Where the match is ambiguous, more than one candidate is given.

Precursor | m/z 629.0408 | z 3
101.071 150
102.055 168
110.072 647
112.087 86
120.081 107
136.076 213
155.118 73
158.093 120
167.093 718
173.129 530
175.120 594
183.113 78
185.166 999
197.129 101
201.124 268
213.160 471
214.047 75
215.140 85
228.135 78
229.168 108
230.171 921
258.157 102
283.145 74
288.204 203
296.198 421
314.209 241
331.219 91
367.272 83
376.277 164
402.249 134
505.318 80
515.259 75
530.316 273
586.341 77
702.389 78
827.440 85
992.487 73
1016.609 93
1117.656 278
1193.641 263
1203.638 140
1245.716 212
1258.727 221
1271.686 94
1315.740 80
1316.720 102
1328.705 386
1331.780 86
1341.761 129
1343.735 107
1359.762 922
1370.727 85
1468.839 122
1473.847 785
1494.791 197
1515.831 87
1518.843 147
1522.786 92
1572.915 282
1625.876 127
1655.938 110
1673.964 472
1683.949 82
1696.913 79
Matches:
#1 VLTVINQTQK[+229.1629]ENLR	very high
Molecular formula: C79[13C]4H146N23[15N]O25; Calculated mass: 1884.0996 Da; Share of listed intensity explained: 42%; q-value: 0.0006; Protein match: Large ribosomal subunit protein uL29 (RPL35, P42766); Protein positions: 57-70; Taxon: Homo sapiens; Neutral mass: 1884.101 Da
Fragment assignments:
101.071 150 Q immonium
102.055 168 E immonium
110.072 647 unassigned
112.087 86 R-17 immonium
120.081 107 unassigned
136.076 213 unassigned
155.118 73 unassigned
158.093 120 y1-17
167.093 718 unassigned
173.129 530 unassigned
175.120 594 y1
183.113 78 unassigned
185.166 999 a2
197.129 101 unassigned
201.124 268 unassigned
213.160 471 b2
214.047 75 unassigned
215.140 85 unassigned
228.135 78 unassigned
229.168 108 unassigned
230.171 921 cleaved tag
258.157 102 unassigned
283.145 74 unassigned
288.204 203 y2
296.198 421 b3-18
314.209 241 b3
331.219 91 unassigned
367.272 83 unassigned
376.277 164 unassigned
402.249 134 y3
505.318 80 unassigned
515.259 75 unassigned
530.316 273 unassigned
586.341 77 unassigned
702.389 78 unassigned
827.440 85 unassigned
992.487 73 unassigned
1016.609 93 y6
1117.656 278 y7
1193.641 263 unassigned
1203.638 140 unassigned
1245.716 212 y8
1258.727 221 unassigned
1271.686 94 unassigned
1315.740 80 unassigned
1316.720 102 unassigned
1328.705 386 unassigned
1331.780 86 unassigned
1341.761 129 unassigned
1343.735 107 unassigned
1359.762 922 y9
1370.727 85 unassigned
1468.839 122 unassigned
1473.847 785 unassigned
1494.791 197 unassigned
1515.831 87 unassigned
1518.843 147 unassigned
1522.786 92 unassigned
1572.915 282 unassigned
1625.876 127 unassigned
1655.938 110 y12-17
1673.964 472 unassigned
1683.949 82 unassigned
1696.913 79 unassigned

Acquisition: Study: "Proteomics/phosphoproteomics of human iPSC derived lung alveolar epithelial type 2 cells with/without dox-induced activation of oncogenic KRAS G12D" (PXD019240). Taxon: Homo sapiens. Sample conditions: strain: iPSC line with NKX2-1 GFP and SFTPC tdTomato reporters; material: iPSC-derived alveolar epithelial type 2 cells; genotype: doxycycline-inducible KRAS G12D in AAVS1; extract: whole proteome; tmt mix: doxycycline vs vehicle. Digestion was done with trypsin. Data were collected on Q Exactive HF-X. Fragment m/z values are singly charged equivalents where a charge could be assigned, and as recorded otherwise.